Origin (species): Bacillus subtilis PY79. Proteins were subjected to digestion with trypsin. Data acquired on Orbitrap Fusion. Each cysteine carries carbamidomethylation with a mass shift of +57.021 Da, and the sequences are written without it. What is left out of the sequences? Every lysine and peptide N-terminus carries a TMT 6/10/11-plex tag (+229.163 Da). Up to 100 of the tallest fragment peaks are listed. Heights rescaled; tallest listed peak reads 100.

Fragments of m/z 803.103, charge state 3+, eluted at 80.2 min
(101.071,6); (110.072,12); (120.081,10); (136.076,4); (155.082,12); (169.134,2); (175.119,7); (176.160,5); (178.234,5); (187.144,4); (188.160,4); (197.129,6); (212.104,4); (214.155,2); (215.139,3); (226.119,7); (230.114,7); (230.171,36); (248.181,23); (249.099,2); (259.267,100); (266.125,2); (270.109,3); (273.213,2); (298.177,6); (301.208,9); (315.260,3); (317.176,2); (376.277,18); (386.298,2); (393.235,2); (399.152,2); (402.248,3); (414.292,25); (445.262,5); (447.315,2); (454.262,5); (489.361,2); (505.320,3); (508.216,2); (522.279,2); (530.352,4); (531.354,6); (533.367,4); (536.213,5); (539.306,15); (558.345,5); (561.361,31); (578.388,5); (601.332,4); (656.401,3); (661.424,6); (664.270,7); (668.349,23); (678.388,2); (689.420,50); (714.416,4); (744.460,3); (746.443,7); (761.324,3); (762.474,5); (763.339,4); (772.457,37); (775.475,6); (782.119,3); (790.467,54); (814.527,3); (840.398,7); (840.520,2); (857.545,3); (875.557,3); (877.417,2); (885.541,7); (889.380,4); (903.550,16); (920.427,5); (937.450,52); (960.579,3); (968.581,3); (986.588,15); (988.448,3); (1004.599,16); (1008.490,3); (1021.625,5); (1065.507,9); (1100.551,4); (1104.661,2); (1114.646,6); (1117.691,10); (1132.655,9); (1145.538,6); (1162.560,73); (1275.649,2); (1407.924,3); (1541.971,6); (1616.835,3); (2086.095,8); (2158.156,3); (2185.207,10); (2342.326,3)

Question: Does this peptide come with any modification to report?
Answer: Yes, this peptide carries deamidation on N15.

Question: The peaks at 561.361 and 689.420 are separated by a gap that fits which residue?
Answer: The gap is 128.059, which matches glutamine (Q), residue mass 128.059.

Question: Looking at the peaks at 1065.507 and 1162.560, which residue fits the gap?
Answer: The match is proline (P): gap 97.053, residue mass 97.053.

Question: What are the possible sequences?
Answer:
- ALFQTLTQLPGAPGN[+0.9840]EHQVR - 98%

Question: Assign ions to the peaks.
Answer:
1162.560: y11
790.467: b5
937.450: y8
689.420: b4
772.457: b5-H2O
230.171: intact tag
561.361: b3
414.292: b2
668.349: y5
1004.599: b7
903.550: b6
986.588: b7-H2O
539.306: y4
110.072: Imm-H
155.082: internal PG
120.081: Imm-F
1065.507: y10
301.208: b1
1132.655: b8
230.114: internal QT
840.398: y7
226.119: internal PGA
175.119: y1
664.270: internal PGN[+0.9840]EHQ
885.541: b6-H2O
1145.538: y11-NH3
101.071: Imm-Q
197.129: internal TL-H2O
661.424: a4
1114.646: b8-H2O
762.474: a5
920.427: y8-NH3
536.213: internal PGN[+0.9840]EH
533.367: a3
187.144: internal TL-CO
212.104: internal QT-H2O
402.248: y3
270.109: internal PGN[+0.9840]
875.557: a6
215.139: internal TL
1008.490: y9
273.213: a1
1275.649: y12
266.125: internal HQ
1104.661: a8
386.298: a2
522.279: y4-NH3
399.152: internal PGN[+0.9840]E

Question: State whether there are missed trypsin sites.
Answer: Zero.

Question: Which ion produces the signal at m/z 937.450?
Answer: Identity of m/z 937.450: y8 - the last 8 residues (PGNEHQVR), charge 1+.

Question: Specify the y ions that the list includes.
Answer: y1, y3, y4, y5, y7, y8, y9, y10, y11 and y12.